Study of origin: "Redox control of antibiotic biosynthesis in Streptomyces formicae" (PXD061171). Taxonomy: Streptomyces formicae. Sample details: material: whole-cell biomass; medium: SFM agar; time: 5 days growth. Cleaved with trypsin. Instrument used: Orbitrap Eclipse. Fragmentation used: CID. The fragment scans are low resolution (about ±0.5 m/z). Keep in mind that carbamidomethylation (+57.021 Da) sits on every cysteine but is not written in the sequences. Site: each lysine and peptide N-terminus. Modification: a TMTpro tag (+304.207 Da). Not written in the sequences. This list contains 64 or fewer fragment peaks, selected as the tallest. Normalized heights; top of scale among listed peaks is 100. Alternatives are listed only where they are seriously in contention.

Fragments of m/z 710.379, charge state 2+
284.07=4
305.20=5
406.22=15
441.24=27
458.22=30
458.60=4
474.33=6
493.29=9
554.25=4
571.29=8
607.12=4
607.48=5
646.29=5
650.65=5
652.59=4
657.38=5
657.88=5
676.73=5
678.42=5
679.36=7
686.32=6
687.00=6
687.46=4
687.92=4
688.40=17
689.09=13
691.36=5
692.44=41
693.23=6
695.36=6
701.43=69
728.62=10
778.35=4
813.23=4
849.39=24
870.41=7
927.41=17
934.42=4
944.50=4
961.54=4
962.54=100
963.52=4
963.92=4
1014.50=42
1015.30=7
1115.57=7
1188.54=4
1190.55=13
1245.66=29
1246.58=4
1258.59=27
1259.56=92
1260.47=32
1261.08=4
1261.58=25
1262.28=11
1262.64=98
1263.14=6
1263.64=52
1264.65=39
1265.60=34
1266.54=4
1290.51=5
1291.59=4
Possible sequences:
  TSGGGGGALPGER	99%
Molecular formula: C52[13C]7H99N17[15N]2O21
Bonds covered: 7 of 12
Protein: DUF3566 domain-containing protein (KY5_4069, A0A291QC69)
Measured neutral mass: 1418.743 Da
Interpreted peaks:
| m/z | ion |
|---|---|
| 962.54 | b9 |
| 701.43 | prec-H2O(2+) |
| 1014.50 | y12 |
| 458.22 | y4 |
| 1245.66 | b12 |
| 441.24 | y4-NH3 |
| 849.39 | b8 |
| 927.41 | y11 |
| 406.22 | b1 |
| 493.29 | b2 |
| 571.29 | y5 |
| 870.41 | y10 |
| 646.29 | b5-H2O |
| 778.35 | b7 |
| 1246.58 | b12+i |
| 963.52 | b9+i |
| 554.25 | y5-NH3 |
| 944.50 | b9-H2O |